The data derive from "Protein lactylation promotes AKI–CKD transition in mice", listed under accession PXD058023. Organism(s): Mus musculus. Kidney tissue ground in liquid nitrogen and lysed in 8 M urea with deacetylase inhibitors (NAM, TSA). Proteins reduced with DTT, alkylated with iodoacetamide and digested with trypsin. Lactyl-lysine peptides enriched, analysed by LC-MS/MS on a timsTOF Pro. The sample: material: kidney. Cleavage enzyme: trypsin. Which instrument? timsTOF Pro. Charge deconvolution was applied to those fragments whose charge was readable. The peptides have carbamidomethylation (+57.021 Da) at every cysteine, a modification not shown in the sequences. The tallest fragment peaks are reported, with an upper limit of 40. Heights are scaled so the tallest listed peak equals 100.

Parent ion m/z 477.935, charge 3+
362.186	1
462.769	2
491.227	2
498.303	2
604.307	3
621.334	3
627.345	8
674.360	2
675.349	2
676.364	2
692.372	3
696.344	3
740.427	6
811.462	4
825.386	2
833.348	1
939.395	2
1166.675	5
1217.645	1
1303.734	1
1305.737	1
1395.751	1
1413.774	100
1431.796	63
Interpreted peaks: 362.186 -> b3-NH3, 491.227 -> b4-NH3, 498.303 -> y3, 604.307 -> b5-NH3, 621.334 -> b5, 627.345 -> y4, 674.360 -> b6-H2O, 675.349 -> b6-NH3, 692.372 -> b6, 740.427 -> y5, 811.462 -> y6, 1166.675 -> y9, 1303.734 -> y10, 1431.796 -> parent
Leading candidate: QHIELALEK(hib)HK
Estimated confidence: 0.90
Modified residues: hydroxyisobutyrylation on K9
Elemental formula: C64H106N18O19
Bonds covered: 6 of 10
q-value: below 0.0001
From protein: MICOS complex subunit Mic60 (Immt, Q8CAQ8)
Taxon: Mus musculus